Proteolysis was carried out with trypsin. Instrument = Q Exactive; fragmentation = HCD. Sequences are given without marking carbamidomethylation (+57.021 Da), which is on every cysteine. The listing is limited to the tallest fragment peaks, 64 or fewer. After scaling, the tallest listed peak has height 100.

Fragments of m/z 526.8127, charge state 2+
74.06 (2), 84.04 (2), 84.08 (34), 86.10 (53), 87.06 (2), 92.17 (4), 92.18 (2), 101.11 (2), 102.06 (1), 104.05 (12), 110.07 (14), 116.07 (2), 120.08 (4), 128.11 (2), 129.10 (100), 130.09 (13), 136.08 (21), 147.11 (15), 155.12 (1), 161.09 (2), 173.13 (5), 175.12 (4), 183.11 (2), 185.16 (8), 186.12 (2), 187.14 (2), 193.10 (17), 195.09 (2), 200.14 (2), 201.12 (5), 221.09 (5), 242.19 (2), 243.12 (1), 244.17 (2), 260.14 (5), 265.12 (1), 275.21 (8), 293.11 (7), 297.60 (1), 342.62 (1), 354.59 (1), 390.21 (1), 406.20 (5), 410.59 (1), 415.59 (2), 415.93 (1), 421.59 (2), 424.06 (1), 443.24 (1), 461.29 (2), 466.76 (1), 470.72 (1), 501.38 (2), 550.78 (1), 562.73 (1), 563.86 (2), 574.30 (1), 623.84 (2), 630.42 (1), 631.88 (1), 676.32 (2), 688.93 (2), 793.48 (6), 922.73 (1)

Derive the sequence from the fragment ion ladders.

The precursor sits at m/z 526.8127 with charge 2+, so the neutral mass is 1051.611 Da.

Stepping through the y ions from the C-terminus, beginning from water plus a proton (19.018):
y1 147.11: +128.09 = K
y2 275.21: +128.10 = K
y4 501.38: +226.17 = maybe L/I + L/I
y5 630.42: +129.04 = E
y6 793.48: +163.06 = Y
Beyond the last y ion, up to the whole peptide (MH+): 259.14 = possibly K + M

From these steps alone: {259.14}YE{226.17}KK.

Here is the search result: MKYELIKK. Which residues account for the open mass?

- MK: calculated 259.135, observed 259.14
- LI: calculated 226.168, observed 226.17
The whole peptide comes to 1051.610 Da, against 1051.611 measured.

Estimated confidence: very strong, 99%
Marked peaks:
- 84.04: imm E-H2O
- 84.08: imm K-NH3
- 86.10: imm L/I
- 101.11: imm K
- 102.06: imm E
- 104.05: imm M
- 129.10: y1-H2O
- 130.09: y1-NH3
- 136.08: imm Y
- 147.11: y1
- 243.12: b2-NH3
- 260.14: b2
- 275.21: y2
- 406.20: int. YEL
- 461.29: y7^2+
- 501.38: y4
- 630.42: y5
- 793.48: y6